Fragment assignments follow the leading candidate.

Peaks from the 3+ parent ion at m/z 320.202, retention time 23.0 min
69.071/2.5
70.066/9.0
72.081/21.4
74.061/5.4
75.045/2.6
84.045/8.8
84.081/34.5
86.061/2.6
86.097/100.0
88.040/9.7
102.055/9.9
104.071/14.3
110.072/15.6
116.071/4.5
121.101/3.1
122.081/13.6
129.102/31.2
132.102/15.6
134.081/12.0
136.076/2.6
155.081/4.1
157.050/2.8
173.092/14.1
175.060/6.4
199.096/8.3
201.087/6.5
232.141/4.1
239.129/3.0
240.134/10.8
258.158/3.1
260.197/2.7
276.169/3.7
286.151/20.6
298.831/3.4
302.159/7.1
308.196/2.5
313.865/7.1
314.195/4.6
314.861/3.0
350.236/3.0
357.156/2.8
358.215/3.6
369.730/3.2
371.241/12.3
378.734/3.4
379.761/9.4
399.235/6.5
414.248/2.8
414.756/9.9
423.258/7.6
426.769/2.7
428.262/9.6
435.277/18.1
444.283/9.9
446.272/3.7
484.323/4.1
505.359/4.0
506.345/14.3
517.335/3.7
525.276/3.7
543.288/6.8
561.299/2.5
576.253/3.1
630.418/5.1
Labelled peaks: y1 = 132.102 | y2 = 260.197 | y4 = 517.335 | y5 = 630.418 | y6++ = 379.761 | y7++ = 444.283 | b2 = 201.087 | y7-H2O++ = 435.277 | a2 = 173.092 | immonium E-H2O = 84.045 | immonium K-NH3 = 84.081 | immonium L/I = 86.097 | immonium E = 102.055
Best match: AEKLKEKL (prob. 0.65); alternatively AEKIKKEL (prob. 0.25)
Another sequence also explains some of the peaks.
Observed mass: 957.584 Da

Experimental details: The sample under study is from Homo sapiens. The sample: strain: HMy2.C1R transfected with HLA-B*40:02; material: B lymphoblastoid cells; extract: HLA class I-bound peptides (W6/32 immunoaffinity, acid elution). No digest: the peptides were measured without adding a protease. Mass spectrometer: Q Exactive. Fragmentation method: HCD.